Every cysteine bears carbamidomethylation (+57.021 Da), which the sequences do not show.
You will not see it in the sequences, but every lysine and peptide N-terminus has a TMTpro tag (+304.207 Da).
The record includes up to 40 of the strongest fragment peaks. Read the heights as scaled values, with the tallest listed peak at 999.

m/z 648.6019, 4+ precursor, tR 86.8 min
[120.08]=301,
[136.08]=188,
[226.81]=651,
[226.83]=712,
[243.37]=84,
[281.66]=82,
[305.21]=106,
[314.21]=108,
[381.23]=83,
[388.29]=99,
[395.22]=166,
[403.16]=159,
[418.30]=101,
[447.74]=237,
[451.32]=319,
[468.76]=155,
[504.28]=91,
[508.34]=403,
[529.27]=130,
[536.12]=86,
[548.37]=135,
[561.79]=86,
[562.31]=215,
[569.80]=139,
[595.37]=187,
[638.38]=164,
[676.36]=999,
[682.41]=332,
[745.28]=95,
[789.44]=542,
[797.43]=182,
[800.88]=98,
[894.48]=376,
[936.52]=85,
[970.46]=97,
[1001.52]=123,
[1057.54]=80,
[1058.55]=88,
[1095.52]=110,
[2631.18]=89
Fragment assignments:
451.32: y1
508.34: y2
595.37: y3
682.41: y4
797.43: y5
894.48: y6
447.74: y6++
1057.54: y7
529.27: y7++
562.31: b3
676.36: b4
789.44: b5
936.52: b6
314.21: int(SLL)
120.08: immonium F
136.08: immonium Y
305.21: tag ion
1058.55: y7 iso1
Proposed peptides:
#1 AGENIFADSLLVYPDSSGK 99%
Mods: only the fixed ones; Elemental formula: C104[13C]14H185N23[15N]4O37; Theoretical neutral mass: 2590.3776 Da; Share of listed intensity explained: 58%; Organism: Bdellovibrio bacteriovorus; Order not fixed by the main ion series: A1-E3, A7-V12

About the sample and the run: Sampled organism(s): Bdellovibrio bacteriovorus HD100. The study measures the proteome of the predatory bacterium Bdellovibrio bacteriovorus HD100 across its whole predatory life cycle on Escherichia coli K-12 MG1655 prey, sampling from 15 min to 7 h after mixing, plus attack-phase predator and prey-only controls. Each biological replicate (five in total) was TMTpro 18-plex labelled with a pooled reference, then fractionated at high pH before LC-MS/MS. The sample: strain: HD100 and K-12 MG1655; material: cell pellet; genotype: wild type; medium: Ca/HEPES buffer. Proteolysis was carried out with trypsin. The experiment used Orbitrap Fusion Lumos as its mass spectrometer.